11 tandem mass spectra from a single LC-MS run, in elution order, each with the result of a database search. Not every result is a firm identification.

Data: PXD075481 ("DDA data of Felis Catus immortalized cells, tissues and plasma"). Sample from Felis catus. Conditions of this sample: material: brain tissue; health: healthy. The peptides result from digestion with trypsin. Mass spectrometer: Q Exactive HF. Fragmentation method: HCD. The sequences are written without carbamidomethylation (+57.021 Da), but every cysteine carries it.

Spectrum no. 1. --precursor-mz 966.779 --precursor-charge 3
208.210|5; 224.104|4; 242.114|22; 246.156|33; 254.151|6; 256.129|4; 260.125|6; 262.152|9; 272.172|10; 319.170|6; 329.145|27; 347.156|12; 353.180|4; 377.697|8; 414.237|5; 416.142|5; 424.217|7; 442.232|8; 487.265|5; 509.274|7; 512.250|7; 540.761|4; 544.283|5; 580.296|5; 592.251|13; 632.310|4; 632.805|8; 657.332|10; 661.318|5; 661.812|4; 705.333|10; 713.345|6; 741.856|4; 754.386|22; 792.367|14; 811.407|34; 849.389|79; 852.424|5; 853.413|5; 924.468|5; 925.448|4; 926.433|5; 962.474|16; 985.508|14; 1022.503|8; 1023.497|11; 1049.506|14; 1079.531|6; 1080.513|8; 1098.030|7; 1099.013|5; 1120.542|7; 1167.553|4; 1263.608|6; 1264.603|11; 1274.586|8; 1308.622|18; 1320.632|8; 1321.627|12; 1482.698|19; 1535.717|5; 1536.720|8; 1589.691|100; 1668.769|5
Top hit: ANDDSTVPLTGSAGEPSGTSEGTSVGNHPR isolated at M+1 (85%)
Share of listed intensity explained: 10%
Species: Felis catus
Observed mass: 2897.315 Da (M+1 peak)
Explained peaks: 1482.698 (y15) | 1049.506 (y22^2+) | 272.172 (y2) | 1098.030 (y23^2+) | 924.468 (y9) | 1668.769 (y17) | 580.296 (y5) | 416.142 (b4) | 741.856 (y15^2+)

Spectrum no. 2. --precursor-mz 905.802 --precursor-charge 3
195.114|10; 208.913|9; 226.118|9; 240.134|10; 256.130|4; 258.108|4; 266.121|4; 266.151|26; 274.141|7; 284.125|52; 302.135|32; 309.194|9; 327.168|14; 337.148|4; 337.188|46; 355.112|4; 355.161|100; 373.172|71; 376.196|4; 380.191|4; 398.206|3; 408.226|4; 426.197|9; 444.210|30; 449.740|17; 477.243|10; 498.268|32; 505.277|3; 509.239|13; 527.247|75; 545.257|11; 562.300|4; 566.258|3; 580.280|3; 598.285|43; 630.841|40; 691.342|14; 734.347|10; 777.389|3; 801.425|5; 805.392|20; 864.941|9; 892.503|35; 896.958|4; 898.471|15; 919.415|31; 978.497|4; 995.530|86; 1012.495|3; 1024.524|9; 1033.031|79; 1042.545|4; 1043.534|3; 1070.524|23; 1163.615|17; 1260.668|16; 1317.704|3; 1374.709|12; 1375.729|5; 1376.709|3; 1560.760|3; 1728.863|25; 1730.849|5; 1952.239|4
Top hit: APPAPGRAPPGPPPPEADPGRASPSSGAR isolated at M+1 (30%)
Observed mass: 2714.384 Da (M+1 peak)
Explained peaks: 337.188 (b4) | 630.841 (b14^2+) | 266.151 (b3) | 1728.863 (y18-NH3) | 1163.615 (b13) | 1260.668 (b14) | 477.243 (y5) | 1024.524 (y11-H2O) | 1042.545 (y11) | 408.226 (b9^2+)

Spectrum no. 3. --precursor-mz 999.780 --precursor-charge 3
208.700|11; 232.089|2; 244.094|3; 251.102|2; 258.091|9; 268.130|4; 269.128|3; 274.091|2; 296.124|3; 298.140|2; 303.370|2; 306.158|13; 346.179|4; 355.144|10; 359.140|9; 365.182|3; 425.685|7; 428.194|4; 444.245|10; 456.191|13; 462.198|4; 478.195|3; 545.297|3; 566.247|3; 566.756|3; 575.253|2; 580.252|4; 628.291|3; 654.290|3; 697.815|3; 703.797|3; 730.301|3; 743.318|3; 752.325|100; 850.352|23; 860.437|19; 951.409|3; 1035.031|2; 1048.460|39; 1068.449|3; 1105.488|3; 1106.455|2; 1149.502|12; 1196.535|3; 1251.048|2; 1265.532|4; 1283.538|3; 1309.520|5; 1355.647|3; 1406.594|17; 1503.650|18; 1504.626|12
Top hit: YSLTDQTSGDQSPLPPCTPTPSCAEMR isolated at M+1 (90%)
Share of listed intensity explained: 74%
Species: Felis catus
Observed mass: 2996.318 Da (M+1 peak)
Explained peaks: 752.325 (y13^2+) | 1048.460 (y9) | 850.352 (y7) | 1503.650 (y13) | 1406.594 (y12) | 306.158 (y2) | 456.191 (internal PPCT) | 1149.502 (y10) | 355.144 (internal PPC) | 359.140 (internal PCT) | 258.091 (internal PC) | 425.685 (y7^2+) | 1309.520 (y11) | 346.179 (b3-H2O) | 1265.532 (b12-H2O) | 580.252 (b5) | 1068.449 (b10) | 654.290 (internal PPCTPT) | 566.247 (y10-H2O^2+) | 244.094 (internal DQ) | 703.797 (y12^2+) | 743.318 (y13-H2O^2+) | 1283.538 (b12) | 951.409 (y8) | 251.102 (b2) | 575.253 (y10^2+)

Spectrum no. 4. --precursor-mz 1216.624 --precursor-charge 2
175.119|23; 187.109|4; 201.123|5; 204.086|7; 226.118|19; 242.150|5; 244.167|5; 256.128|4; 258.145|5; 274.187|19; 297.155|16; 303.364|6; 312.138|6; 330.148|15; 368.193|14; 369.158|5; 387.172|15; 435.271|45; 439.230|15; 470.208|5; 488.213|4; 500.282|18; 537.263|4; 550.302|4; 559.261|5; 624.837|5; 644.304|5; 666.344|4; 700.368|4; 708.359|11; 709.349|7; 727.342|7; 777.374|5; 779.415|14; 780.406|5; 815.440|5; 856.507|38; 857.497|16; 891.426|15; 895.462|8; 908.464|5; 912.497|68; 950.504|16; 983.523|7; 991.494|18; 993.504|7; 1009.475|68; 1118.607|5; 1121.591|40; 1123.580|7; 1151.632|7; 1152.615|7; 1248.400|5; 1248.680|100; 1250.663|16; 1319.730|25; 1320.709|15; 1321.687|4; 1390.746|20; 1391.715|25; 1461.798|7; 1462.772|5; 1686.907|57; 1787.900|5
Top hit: SVATGPMTPQAAAPPAAPPAFPEVR isolated at M+1 (99%)
Share of listed intensity explained: 52%
Species: Felis catus
Observed mass: 2431.233 Da (M+1 peak)
Explained peaks: 1248.680 (y12) | 912.497 (y8) | 1686.907 (y17) | 1319.730 (y13) | 175.119 (y1) | 1390.746 (y14) | 226.118 (internal PQ) | 274.187 (y2) | 500.282 (y4) | 297.155 (internal PQA) | 387.172 (internal TGPM) | 439.230 (internal PQAAA) | 330.148 (internal PMT) | 368.193 (internal PQAA) | 895.462 (y8-NH3) | 983.523 (y9) | 1461.798 (y15) | 727.342 (b8-H2O) | 1151.632 (y11) | 312.138 (internal PMT-H2O) | 815.440 (y7) | 624.837 (y12^2+) | 258.145 (b3) | 644.304 (b7) | 187.109 (b2) | 700.368 (y6-H2O) | 256.128 (internal TGP)

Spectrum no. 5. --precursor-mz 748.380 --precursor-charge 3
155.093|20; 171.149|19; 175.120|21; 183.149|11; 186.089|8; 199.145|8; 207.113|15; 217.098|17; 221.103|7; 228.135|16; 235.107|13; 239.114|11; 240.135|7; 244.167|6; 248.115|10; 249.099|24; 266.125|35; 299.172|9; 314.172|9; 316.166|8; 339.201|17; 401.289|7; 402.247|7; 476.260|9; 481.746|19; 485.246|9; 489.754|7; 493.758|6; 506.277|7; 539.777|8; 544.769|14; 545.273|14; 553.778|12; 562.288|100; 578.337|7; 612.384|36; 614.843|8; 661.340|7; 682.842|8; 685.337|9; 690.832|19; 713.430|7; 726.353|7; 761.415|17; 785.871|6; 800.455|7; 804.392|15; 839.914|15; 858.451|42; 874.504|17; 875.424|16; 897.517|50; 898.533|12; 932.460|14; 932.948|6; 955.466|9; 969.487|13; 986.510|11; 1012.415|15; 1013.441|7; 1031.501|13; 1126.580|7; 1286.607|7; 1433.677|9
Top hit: FSVPLQHFCGGDPSTPIQVR isolated at M+1 (90%) or FSVPLQ(deam)HFCGGDPSTPIQVR (10%)
Deamidation and a 13C precursor both add about 1 Da.
Share of listed intensity explained: 26%
Species: Felis catus
Observed mass: 2242.118 Da (M+1 peak)
Explained peaks, assuming the first: 897.517 (y8) | 612.384 (y5) | 175.120 (y1) | 217.098 (b2-H2O) | 339.201 (internal PLQ) | 207.113 (a2) | 235.107 (b2) | 1433.677 (y13) | 476.260 (internal PLQH) | 316.166 (b3-H2O) | 713.430 (y6) | 1286.607 (y12) | 402.247 (y3) | 800.455 (y7) | 1126.580 (y11) | 785.871 (y14^2+)

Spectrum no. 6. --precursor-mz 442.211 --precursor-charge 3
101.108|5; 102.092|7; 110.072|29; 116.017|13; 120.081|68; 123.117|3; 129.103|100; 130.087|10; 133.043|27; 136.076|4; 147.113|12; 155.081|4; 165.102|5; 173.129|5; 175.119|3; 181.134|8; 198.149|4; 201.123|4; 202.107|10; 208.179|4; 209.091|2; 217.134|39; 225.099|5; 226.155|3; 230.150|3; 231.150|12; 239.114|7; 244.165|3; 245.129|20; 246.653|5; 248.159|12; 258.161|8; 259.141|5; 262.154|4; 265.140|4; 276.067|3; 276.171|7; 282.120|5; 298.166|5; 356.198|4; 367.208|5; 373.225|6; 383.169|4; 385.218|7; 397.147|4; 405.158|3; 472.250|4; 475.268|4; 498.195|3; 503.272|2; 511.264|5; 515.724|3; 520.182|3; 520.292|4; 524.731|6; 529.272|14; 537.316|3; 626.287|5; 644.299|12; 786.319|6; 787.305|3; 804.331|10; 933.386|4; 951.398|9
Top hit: KFPFCDGSHTK isolated at M+1 (99%)
Share of listed intensity explained: 81%
Species: Felis catus
Observed mass: 1323.611 Da (M+1 peak)
Explained peaks: 129.103 (y1-H2O) | 120.081 (F immonium) | 217.134 (internal FP-CO) | 110.072 (H immonium) | 133.043 (C(cam) immonium) | 245.129 (internal FP) | 529.272 (y5) | 147.113 (y1) | 644.299 (y6) | 248.159 (y2) | 804.331 (y7) | 130.087 (y1-NH3) | 951.398 (y8) | 258.161 (b2-H2O) | 276.171 (b2) | 239.114 (internal HT) | 385.218 (y3) | 373.225 (b3) | 786.319 (y7-H2O) | 524.731 (y9^2+) | 367.208 (y3-H2O) | 259.141 (b2-NH3) | 626.287 (y6-H2O) | 101.108 (a1) | 282.120 (internal GSH) | 511.264 (y5-H2O) | 225.099 (internal SH) | 383.169 (internal GSHT) | 265.140 (y5^2+) | 356.198 (b3-NH3) | 397.147 (internal DGSH) | 472.250 (y4) | 933.386 (y8-H2O) | 520.292 (b4) | 230.150 (y2-H2O) | 405.158 (internal PFC) | 520.182 (internal PFCD) | 787.305 (y7-NH3) | 515.724 (y9-H2O^2+) | 276.067 (internal CD) | 503.272 (b4-NH3)

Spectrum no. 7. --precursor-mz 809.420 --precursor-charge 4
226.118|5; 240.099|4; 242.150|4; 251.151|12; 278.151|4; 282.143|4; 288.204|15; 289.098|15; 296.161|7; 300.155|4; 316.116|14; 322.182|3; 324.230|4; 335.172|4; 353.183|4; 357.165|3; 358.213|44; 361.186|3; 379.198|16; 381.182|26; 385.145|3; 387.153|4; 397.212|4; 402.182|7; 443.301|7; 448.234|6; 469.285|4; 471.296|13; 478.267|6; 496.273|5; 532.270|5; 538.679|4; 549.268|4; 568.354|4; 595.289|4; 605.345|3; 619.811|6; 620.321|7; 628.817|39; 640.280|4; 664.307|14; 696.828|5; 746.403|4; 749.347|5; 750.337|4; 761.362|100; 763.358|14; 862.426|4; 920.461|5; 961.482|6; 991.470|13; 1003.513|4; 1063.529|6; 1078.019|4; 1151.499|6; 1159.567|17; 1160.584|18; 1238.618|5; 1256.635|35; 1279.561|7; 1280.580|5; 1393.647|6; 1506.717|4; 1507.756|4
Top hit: AEDASKFELCQLLPLFLPPTTVPSECLR isolated at M+3 (98%)
Share of listed intensity explained: 70%
Species: Felis catus
Observed mass: 3233.651 Da (M+3 peak)
Explained peaks: 761.362 (y6) | 358.213 (internal PLF) | 628.817 (y11^2+) | 1256.635 (y11) | 381.182 (y6^2+) | 1159.567 (y10) | 288.204 (y2) | 289.098 (internal CQ) | 316.116 (b3) | 664.307 (y5) | 991.470 (b9) | 471.296 (internal LPLF) | 1279.561 (b11) | 296.161 (internal PPT) | 402.182 (internal LCQ) | 448.234 (y3) | 961.482 (y8) | 619.811 (y11-H2O^2+) | 1151.499 (b10) | 696.828 (b12^2+) | 1238.618 (y11-H2O) | 749.347 (b7) | 496.273 (internal PPTTV) | 278.151 (internal PPT-H2O) | 387.153 (b4) | 282.143 (internal PTT-H2O) | 640.280 (b11^2+) | 324.230 (internal LLP) | 1507.756 (y26-NH3^2+) | 242.150 (internal QL) | 300.155 (internal PTT)

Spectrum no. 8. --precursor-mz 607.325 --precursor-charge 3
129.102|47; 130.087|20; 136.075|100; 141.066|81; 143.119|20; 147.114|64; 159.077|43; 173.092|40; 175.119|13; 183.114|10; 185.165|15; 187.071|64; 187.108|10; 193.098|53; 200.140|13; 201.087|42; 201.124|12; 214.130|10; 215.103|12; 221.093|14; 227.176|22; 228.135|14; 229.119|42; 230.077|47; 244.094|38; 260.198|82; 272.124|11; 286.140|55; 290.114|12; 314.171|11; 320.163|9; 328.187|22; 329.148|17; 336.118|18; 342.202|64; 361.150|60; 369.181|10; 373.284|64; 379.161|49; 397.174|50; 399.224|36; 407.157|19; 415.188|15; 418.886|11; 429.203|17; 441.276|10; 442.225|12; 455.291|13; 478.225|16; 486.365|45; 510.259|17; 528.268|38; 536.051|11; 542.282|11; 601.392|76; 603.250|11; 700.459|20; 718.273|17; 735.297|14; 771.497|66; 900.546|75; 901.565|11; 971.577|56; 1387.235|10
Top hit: ADGYVDNLAEAVDLLLK isolated at M+1 (99%)
Share of listed intensity explained: 77%
Species: Felis catus
Observed mass: 1818.953 Da (M+1 peak)
Explained peaks: 136.075 (Y immonium) | 260.198 (y2) | 601.392 (y5) | 900.546 (y8) | 771.497 (y7) | 187.071 (b2) | 373.284 (y3) | 147.114 (y1) | 342.202 (internal DLL) | 971.577 (y9) | 286.140 (internal AVD) | 193.098 (internal GY-CO) | 379.161 (a4) | 129.102 (y1-H2O) | 230.077 (internal DN) | 486.365 (y4) | 159.077 (a2) | 229.119 (internal DL) | 201.087 (internal AE) | 173.092 (internal AE-CO) | 244.094 (b3) | 399.224 (internal AVDL) | 227.176 (internal LL) | 328.187 (internal VDL) | 700.459 (y6) | 130.087 (y1-NH3) | 407.157 (b4) | 336.118 (internal DGY) | 329.148 (internal VDN) | 718.273 (b7-NH3) | 221.093 (internal GY) | 735.297 (b7) | 228.135 (internal NL) | 200.140 (internal NL-CO) | 201.124 (internal DL-CO) | 215.103 (internal VD) | 314.171 (internal LAE) | 603.250 (b6-H2O) | 272.124 (internal AEA) | 187.108 (internal VD-CO) | 320.163 (internal GYV)

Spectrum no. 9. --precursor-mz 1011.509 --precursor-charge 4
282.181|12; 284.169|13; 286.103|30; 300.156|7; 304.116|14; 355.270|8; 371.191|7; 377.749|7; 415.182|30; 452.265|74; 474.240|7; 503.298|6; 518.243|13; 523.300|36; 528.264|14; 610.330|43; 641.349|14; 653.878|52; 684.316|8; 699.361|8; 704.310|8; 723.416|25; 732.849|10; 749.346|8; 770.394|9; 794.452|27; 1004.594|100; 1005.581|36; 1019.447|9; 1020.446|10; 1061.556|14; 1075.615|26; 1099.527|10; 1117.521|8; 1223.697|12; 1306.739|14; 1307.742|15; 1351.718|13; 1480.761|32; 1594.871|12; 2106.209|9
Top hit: TDSLTGEDSLIDCSLLSNPTTDLLEEFAPIAISAPAHK isolated at M+1 (80%) or TDSLTGEDSLIDCSLLSN(deam)PTTDLLEEFAPIAISAPAHK (10%)
Deamidation and a 13C precursor both add about 1 Da.
Species: Felis catus
Observed mass: 4042.007 Da (M+1 peak)
Explained peaks, assuming the first: 1004.594 (y10) | 452.265 (y4) | 610.330 (y6) | 523.300 (y5) | 1480.761 (y14) | 286.103 (b3-H2O) | 415.182 (internal PTTD) | 794.452 (y8) | 1075.615 (y11) | 723.416 (y7) | 641.349 (internal PTTDLL) | 528.264 (internal PTTDL) | 304.116 (b3) | 1351.718 (y13) | 518.243 (b5) | 284.169 (y2) | 282.181 (internal API) | 1020.446 (b10 13C) | 1019.447 (b10) | 704.310 (b7) | 300.156 (internal PTT) | 474.240 (internal CSLL)

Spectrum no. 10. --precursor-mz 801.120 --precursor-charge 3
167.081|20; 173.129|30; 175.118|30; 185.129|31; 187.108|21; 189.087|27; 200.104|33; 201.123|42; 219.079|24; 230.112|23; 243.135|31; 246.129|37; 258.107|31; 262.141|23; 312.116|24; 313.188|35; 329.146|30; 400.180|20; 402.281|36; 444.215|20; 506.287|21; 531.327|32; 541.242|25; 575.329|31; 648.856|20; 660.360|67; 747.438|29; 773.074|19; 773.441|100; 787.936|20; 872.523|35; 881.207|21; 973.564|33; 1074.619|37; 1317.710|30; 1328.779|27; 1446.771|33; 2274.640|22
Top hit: IAQEATVLKEELTTVLEEVRK isolated at M+2 (90%)
Share of listed intensity explained: 39%
Species: Felis catus
Observed mass: 2400.338 Da (M+2 peak)
Explained peaks: 773.441 (y6) | 660.360 (y5) | 1074.619 (y9) | 402.281 (y3) | 872.523 (y7) | 313.188 (b3) | 973.564 (y8) | 531.327 (y4) | 185.129 (b2) | 329.146 (internal AQE) | 400.180 (internal AQEA)

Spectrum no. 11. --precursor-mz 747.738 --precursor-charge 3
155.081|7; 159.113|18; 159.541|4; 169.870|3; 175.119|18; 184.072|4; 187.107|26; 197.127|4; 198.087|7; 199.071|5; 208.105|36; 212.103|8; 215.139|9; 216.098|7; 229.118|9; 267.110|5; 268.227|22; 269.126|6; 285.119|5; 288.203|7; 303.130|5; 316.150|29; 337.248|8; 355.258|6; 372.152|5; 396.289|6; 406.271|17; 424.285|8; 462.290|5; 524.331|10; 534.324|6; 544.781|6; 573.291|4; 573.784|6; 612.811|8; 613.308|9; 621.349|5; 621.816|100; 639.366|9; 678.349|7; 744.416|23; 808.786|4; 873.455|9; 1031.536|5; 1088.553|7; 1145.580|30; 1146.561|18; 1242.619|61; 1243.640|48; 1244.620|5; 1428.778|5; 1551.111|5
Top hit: EVLSLSSPGKPGASGTSGNPGKGR isolated at M+1 (85%)
Share of listed intensity explained: 41%
Species: Felis catus
Observed mass: 2240.192 Da (M+1 peak)
Explained peaks: 621.816 (y14^2+) | 1242.619 (y14) | 1145.580 (y13) | 175.119 (y1) | 229.118 (b2) | 873.455 (y9) | 613.308 (y14-NH3^2+) | 612.811 (y14-H2O^2+) | 216.098 (internal GAS) | 1088.553 (y12) | 198.087 (internal GAS-H2O) | 544.781 (y12^2+) | 269.126 (internal GNP) | 303.130 (internal GTSG) | 573.291 (y13^2+)